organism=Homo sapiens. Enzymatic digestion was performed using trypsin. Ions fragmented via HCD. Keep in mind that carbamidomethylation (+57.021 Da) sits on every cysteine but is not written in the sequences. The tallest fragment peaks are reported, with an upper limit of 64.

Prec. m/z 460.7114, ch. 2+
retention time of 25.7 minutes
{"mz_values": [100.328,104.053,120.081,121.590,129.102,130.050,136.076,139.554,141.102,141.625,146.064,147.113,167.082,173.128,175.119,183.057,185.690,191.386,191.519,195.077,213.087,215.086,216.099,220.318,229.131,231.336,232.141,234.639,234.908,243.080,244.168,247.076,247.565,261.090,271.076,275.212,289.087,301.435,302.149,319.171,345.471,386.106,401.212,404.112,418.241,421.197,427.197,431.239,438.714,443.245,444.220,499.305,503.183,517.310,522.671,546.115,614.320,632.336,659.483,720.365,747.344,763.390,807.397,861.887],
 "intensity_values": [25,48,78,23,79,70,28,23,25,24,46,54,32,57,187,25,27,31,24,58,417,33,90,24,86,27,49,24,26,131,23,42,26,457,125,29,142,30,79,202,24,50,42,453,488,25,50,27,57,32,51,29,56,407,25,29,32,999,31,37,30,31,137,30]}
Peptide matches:
  (ac)-DMDVVSGR	firm
Formula: C36H61N11O15S
Error: +1.4 ppm
Share of listed intensity explained: 64%
Backbone bonds with an ion: 7 of 7
Observed mass: 919.408 Da
Residues whose order the peaks leave open: none
Annotated peaks: 104.053 Imm-M, 130.050 a1+, 175.119 y1+, 232.141 y2+, 247.076 internal-MD, 261.090 a2+, 271.076 b2-H2O+, 289.087 b2+, 302.149 y3-NH3+, 319.171 y3+, 386.106 b3-H2O+, 401.212 y4-NH3+, 404.112 b3+, 418.241 y4+, 499.305 y5-H2O+, 503.183 b4+, 517.310 y5+, 614.320 y6-H2O+, 632.336 y6+, 763.390 y7+